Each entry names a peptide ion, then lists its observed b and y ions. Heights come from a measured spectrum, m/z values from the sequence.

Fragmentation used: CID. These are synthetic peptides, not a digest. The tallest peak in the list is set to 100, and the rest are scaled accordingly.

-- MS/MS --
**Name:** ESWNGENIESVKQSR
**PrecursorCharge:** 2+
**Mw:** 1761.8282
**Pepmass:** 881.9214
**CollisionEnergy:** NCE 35
(390.210 35) y3
(403.161 2) b3
(518.305 59) y4
(530.791 6) y9^2+
(574.226 10) b5
(595.312 4) y10^2+
(617.373 20) y5
(623.823 18) y11^2+
(680.844 43) y12^2+
(687.320 4) b12^2+
(703.268 2) b6
(704.405 84) y6
(751.350 2) b13^2+
(773.884 35) y13^2+
(794.866 6) b14^2+
(817.311 47) b7
(833.448 100) y7
(930.395 8) b8
(946.532 31) y8
(1059.438 6) b9
(1060.575 65) y9
(1189.617 16) y10
(1245.538 4) b11
(1246.639 51) y11
(1360.682 18) y12
(1501.692 4) b13
(1588.724 6) b14

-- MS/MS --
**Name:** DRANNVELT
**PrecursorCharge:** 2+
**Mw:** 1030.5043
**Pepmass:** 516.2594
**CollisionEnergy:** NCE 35
(233.150 11) y2
(335.667 1) b6^2+
(362.192 7) y3
(400.188 7) b7^2+
(457.215 100) b4
(458.746 2) y8^2+
(461.261 4) y4
(571.258 4) b5
(575.304 1) y5
(670.327 19) b6
(760.384 1) y7
(799.369 39) b7
(912.453 25) b8

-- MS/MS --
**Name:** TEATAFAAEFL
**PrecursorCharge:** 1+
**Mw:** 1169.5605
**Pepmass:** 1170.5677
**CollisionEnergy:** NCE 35
(550.287 1) y5
(621.288 2) b6
(692.325 5) b7
(697.356 8) y6
(763.362 6) b8
(768.393 3) y7
(869.440 6) y8
(892.405 33) b9
(940.477 25) y9
(1039.473 100) b10

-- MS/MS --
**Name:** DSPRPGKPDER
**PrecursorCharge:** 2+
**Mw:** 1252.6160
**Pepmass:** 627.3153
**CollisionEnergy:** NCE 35
(304.162 39) y2
(305.651 5) b6^2+
(456.220 4) b4
(477.759 2) y8^2+
(516.241 1) y4
(526.286 4) y9^2+
(540.259 1) b10^2+
(569.802 100) y10^2+
(610.294 4) b6
(644.336 2) y5
(798.410 8) y7
(835.442 18) b8
(950.469 38) b9
(1079.512 8) b10

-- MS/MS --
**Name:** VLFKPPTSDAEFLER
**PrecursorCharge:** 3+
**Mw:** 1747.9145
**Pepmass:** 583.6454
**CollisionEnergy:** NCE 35
(213.160 7) b2
(304.162 2) y2
(417.246 4) y3
(483.730 1) y8^2+
(493.271 2) b9^2+
(528.790 6) b10^2+
(564.314 9) y4
(593.311 1) b11^2+
(631.307 5) y11^2+
(666.845 2) b12^2+
(693.357 6) y5
(695.354 4) y12^2+
(723.387 2) b13^2+
(764.394 2) y6
(768.888 100) y13^2+
(825.430 6) y14^2+

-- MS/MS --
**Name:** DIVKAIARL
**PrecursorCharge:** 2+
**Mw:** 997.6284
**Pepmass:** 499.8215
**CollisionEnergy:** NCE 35
(228.644 9) b4^2+
(229.118 23) b2
(288.203 3) y2
(328.187 18) b3
(336.232 21) y6^2+
(359.240 11) y3
(385.766 37) y7^2+
(434.274 23) b8^2+
(442.308 17) y8^2+
(456.282 4) b4
(472.324 35) y4
(527.319 8) b5
(543.361 100) y5
(640.403 5) b6
(671.456 52) y6
(711.440 2) b7
(770.525 18) y7

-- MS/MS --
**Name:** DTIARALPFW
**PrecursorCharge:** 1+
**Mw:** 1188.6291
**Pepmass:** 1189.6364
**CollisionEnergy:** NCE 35
(401.203 1) b4
(449.218 4) y3
(557.304 6) b5
(562.302 2) y4
(628.341 3) b6
(741.425 9) b7
(789.441 2) y6
(860.478 2) y7
(973.562 2) y8
(985.547 7) b9
(1074.609 100) y9

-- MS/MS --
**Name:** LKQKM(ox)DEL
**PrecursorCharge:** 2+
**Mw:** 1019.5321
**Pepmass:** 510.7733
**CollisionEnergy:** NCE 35
(242.186 28) b2
(261.145 5) y2
(370.245 18) b3
(376.171 3) y3
(380.705 11) b6^2+
(445.226 98) b7^2+
(454.231 100) y7^2+
(498.340 10) b4
(523.207 7) y4
(645.375 5) b5
(651.302 20) y5
(760.402 33) b6
(779.360 57) y6
(889.445 7) b7
(907.455 5) y7